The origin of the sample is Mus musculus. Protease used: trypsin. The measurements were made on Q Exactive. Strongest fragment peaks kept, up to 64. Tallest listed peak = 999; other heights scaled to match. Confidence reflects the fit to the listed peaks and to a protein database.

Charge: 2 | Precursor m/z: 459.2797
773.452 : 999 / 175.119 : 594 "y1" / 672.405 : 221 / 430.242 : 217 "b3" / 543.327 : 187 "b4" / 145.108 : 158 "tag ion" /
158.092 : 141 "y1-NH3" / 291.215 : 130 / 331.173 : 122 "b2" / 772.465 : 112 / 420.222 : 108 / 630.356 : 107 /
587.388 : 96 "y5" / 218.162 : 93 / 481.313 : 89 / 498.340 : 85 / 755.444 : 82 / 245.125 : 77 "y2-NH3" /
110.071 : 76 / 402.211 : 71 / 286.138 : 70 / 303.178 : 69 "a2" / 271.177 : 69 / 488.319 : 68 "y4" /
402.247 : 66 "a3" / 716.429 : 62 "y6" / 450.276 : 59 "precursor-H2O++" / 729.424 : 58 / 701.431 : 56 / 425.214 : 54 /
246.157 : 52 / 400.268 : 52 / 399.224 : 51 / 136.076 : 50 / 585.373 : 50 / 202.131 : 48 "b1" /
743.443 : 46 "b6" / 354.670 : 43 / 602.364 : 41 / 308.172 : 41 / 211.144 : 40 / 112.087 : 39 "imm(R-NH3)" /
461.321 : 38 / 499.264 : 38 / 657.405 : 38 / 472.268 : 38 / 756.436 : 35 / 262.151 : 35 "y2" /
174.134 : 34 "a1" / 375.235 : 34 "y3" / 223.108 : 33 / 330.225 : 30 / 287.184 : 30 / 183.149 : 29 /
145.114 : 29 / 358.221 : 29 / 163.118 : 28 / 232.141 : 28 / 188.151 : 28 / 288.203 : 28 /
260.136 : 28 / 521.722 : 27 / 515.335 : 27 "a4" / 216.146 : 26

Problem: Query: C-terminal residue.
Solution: Residue: arginine (R).

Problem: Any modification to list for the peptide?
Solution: Yes. The peptide carries the following: an iTRAQ 4-plex tag on the N-terminus.

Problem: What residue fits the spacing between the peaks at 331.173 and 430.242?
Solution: The two peaks differ by 99.069; this matches valine (V), residue mass 99.068.

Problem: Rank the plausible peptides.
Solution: [+144.1021]-GEVLISR 0.98

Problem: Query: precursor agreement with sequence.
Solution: The calculated value is m/z 459.2805, and the resulting error is -1.7 ppm.

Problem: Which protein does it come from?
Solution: AP-2 complex subunit mu (Ap2m1, P84091), residues 12 to 18; the same sequence is also encoded elsewhere (other genes: 1).

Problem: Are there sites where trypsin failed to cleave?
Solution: Count: 0.